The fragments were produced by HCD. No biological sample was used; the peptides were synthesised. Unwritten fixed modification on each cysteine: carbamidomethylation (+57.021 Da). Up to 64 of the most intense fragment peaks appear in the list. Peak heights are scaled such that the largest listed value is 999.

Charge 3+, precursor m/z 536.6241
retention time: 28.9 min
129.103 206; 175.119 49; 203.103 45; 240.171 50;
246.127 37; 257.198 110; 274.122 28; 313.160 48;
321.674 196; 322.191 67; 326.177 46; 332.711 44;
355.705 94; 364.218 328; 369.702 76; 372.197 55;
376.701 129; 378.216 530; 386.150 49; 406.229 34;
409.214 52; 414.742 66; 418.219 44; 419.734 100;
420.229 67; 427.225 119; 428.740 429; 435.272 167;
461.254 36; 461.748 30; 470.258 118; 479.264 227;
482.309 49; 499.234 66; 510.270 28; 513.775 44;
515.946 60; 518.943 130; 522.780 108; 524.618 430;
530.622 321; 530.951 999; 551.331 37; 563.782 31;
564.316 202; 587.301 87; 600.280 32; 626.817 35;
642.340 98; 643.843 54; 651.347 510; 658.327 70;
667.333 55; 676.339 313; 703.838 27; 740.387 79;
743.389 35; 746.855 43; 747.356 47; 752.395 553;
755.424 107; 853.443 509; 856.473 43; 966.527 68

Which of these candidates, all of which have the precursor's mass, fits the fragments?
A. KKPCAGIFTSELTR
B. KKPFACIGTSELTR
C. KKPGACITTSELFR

C fits best.

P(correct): 0.99
Annotation: y1+ = 175.119 | y2+ = 322.191 | y3+ = 435.272 | y4+ = 564.316 | y5+ = 651.347 | y5++ = 326.177 | y6+ = 752.395 | y6++ = 376.701 | y7+ = 853.443 | y7++ = 427.225 | y8+ = 966.527 | y9++ = 563.782 | y12++ = 676.339 | y13++ = 740.387 | b2+ = 257.198 | b2++ = 129.103 | b5+ = 482.309 | b6+ = 642.340 | b6++ = 321.674 | b7+ = 755.424 | b7++ = 378.216 | b8+ = 856.473 | b8++ = 428.740 | b9++ = 479.264 | b10++ = 522.780 | b11++ = 587.301 | b12++ = 643.843 | y7-H2O++ = 418.219 | y12-H2O++ = 667.333 | b2-NH3+ = 240.171 | b6-NH3++ = 313.160 | b7-NH3++ = 369.702 | b8-H2O++ = 419.734 | b8-NH3++ = 420.229 | b9-H2O++ = 470.258 | b10-H2O++ = 513.775 | prec-H2O+++ = 530.622 | prec-NH3+++ = 530.951 | int TT = 203.103 | int CI-CO = 246.127 | int CI = 274.122 | int PGAC = 386.150 | int PGACI = 499.234 | int PGACIT = 600.280